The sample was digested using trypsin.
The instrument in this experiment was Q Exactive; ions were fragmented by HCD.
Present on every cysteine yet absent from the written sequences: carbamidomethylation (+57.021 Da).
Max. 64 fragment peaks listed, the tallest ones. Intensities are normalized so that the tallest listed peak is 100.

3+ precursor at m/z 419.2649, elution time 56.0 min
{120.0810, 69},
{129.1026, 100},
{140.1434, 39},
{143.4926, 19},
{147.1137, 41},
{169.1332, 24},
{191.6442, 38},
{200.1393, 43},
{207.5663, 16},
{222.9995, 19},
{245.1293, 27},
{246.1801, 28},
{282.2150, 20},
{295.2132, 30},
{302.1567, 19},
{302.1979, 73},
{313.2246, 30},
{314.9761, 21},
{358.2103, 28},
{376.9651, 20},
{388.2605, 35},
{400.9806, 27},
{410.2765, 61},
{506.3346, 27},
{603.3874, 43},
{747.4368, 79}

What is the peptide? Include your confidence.
AKIPVSGPFLVK (high)

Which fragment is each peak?
129.1026 y1-H2O | 747.4368 y7 | 302.1979 y5²⁺ | 120.0810 F immonium | 410.2765 b4 | 200.1393 b2 | 603.3874 y5 | 147.1137 y1 | 313.2246 b3 | 295.2132 b3-H2O | 358.2103 internal PFL | 246.1801 y2 | 245.1293 internal PF | 506.3346 y4